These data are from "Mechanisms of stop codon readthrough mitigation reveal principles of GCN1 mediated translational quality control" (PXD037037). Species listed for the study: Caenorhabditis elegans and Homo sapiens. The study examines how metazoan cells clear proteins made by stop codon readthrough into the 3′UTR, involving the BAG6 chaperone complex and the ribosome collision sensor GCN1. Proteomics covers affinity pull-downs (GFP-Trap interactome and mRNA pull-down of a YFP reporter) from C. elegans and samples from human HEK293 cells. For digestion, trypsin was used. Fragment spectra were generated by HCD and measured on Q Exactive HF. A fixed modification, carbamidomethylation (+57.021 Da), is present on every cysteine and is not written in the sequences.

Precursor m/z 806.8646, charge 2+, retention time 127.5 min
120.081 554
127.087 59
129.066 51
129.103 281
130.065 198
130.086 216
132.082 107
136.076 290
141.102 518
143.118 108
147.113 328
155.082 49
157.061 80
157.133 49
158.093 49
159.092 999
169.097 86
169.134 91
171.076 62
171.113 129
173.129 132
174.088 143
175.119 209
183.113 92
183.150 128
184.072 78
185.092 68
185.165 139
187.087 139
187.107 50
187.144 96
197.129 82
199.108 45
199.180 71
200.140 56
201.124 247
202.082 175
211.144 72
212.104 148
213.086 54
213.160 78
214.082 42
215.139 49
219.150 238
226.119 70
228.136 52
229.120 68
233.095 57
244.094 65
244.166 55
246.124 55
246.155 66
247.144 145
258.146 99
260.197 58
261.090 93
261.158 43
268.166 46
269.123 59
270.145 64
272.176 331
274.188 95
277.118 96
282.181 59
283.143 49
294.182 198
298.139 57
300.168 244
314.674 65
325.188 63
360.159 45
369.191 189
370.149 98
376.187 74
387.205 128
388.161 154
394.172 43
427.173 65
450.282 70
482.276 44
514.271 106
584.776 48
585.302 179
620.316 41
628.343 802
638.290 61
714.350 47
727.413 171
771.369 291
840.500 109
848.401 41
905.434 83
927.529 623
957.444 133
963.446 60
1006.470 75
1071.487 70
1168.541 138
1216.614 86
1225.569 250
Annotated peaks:
immonium W	159.092
immonium F	120.081
y1	147.113
y7	771.369
immonium Y	136.076
y1-18	129.103
y11	1225.569
y1-17	130.086
y2	294.182
y5	585.302
b2	202.082
b3	388.161
a2	174.088
y10	1168.541
y8	957.444
y4	514.271
b3-18	370.149
b2-18	184.072
y9	1071.487
b4-18	427.173
GPN internal	269.123
y10^2	584.776
y6	714.350
First choice: NSWGPNWGEAGYFK, probability 99%
Precursor error: +2.5 ppm
Share of listed intensity explained: 36%
Protein's organism: Caenorhabditis elegans
Observed mass: 1611.715 Da
Order not fixed by the main ion series: N1-S2, G11-Y12